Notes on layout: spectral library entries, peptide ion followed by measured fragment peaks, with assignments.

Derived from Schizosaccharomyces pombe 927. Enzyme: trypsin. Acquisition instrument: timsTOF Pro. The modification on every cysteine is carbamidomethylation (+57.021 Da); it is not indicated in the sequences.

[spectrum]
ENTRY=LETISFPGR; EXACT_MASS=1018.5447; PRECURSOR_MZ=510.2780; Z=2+
> moz 196.988 intensity 4
> moz 204.133 intensity 3
> moz 207.113 intensity 2
> moz 215.135 intensity 4 id a2
> moz 243.132 intensity 7 id b2
> moz 280.170 intensity 6
> moz 298.180 intensity 3
> moz 302.174 intensity 3
> moz 305.694 intensity 3
> moz 312.165 intensity 7 id y3-17
> moz 326.170 intensity 3 id b3-18
> moz 327.179 intensity 3
> moz 329.191 intensity 17 id y3
> moz 341.183 intensity 3
> moz 344.183 intensity 5 id b3
> moz 380.211 intensity 4 id y7-18^2+
> moz 385.198 intensity 3
> moz 393.209 intensity 2
> moz 411.262 intensity 4
> moz 414.196 intensity 3
> moz 431.218 intensity 3
> moz 444.732 intensity 3 id y8-18^2+
> moz 459.236 intensity 6 id y4-17
> moz 471.461 intensity 3
> moz 476.261 intensity 13 id y4
> moz 477.271 intensity 7
> moz 545.283 intensity 3 id y5-18
> moz 546.276 intensity 5
> moz 563.292 intensity 100 id y5
> moz 568.284 intensity 4
> moz 613.249 intensity 5
> moz 676.379 intensity 47 id y6
> moz 716.364 intensity 2
> moz 733.419 intensity 7
> moz 777.425 intensity 90 id y7
> moz 779.412 intensity 5
> moz 835.412 intensity 4
> moz 888.454 intensity 5 id y8-18
> moz 889.460 intensity 5 id y8-18 iso1
> moz 906.466 intensity 13 id y8
Estimated confidence: 99%

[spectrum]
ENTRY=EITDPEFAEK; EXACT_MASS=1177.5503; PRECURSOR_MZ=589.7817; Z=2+
> moz 199.112 intensity 3
> moz 215.147 intensity 3
> moz 258.145 intensity 4 id y2-18
> moz 276.156 intensity 3 id y2
> moz 308.157 intensity 6
> moz 325.105 intensity 3
> moz 347.195 intensity 10 id y3
> moz 356.221 intensity 4
> moz 374.166 intensity 9
> moz 377.174 intensity 3
> moz 397.197 intensity 3
> moz 408.128 intensity 3
> moz 423.187 intensity 6
> moz 441.195 intensity 6 id b4-18
> moz 443.170 intensity 3
> moz 469.750 intensity 4
> moz 472.748 intensity 4
> moz 494.263 intensity 16 id y4
> moz 509.306 intensity 3
> moz 540.798 intensity 3
> moz 546.254 intensity 4
> moz 548.272 intensity 3
> moz 551.277 intensity 3
> moz 561.244 intensity 3
> moz 562.256 intensity 6
> moz 574.253 intensity 15 id internal PEFAE
> moz 593.271 intensity 3
> moz 606.297 intensity 4
> moz 623.302 intensity 11 id y5
> moz 661.282 intensity 7
> moz 684.333 intensity 8
> moz 702.352 intensity 4 id y6-18
> moz 720.357 intensity 100 id y6
> moz 729.392 intensity 8
> moz 806.350 intensity 3
> moz 835.381 intensity 27 id y7
> moz 936.432 intensity 41 id y8
> moz 936.462 intensity 4
> moz 939.530 intensity 27
> moz 939.556 intensity 4
Estimated confidence: 99%

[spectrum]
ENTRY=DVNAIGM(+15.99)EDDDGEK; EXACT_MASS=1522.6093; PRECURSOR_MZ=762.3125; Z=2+
> moz 218.858 intensity 10
> moz 299.169 intensity 13 id internal NAI
> moz 311.129 intensity 7 id b3-18
> moz 313.152 intensity 7
> moz 329.143 intensity 52 id b3
> moz 333.183 intensity 8 id y3
> moz 355.160 intensity 8
> moz 372.188 intensity 10 id a4
> moz 385.168 intensity 7
> moz 400.181 intensity 75 id b4
> moz 468.245 intensity 10
> moz 513.267 intensity 39 id b5
> moz 559.143 intensity 9
> moz 563.226 intensity 22 id y5
> moz 581.617 intensity 7
> moz 589.233 intensity 7 id y11-18^2+
> moz 591.856 intensity 6
> moz 609.538 intensity 7
> moz 655.265 intensity 22 id y12^2+
> moz 656.188 intensity 7
> moz 679.269 intensity 8
> moz 694.189 intensity 9
> moz 695.045 intensity 9
> moz 696.753 intensity 7
> moz 710.821 intensity 7
> moz 730.315 intensity 7 id prec-64^2+
> moz 743.644 intensity 6
> moz 764.051 intensity 11
> moz 792.272 intensity 10
> moz 807.299 intensity 20 id y7
> moz 831.485 intensity 10
> moz 947.366 intensity 15
> moz 949.353 intensity 7
> moz 955.334 intensity 10
> moz 993.337 intensity 11 id y9-18
> moz 1011.361 intensity 100 id y9
> moz 1124.436 intensity 40 id y10
> moz 1523.625 intensity 30
> moz 2000.005 intensity 25
> moz 2287.168 intensity 14
Estimated confidence: 99%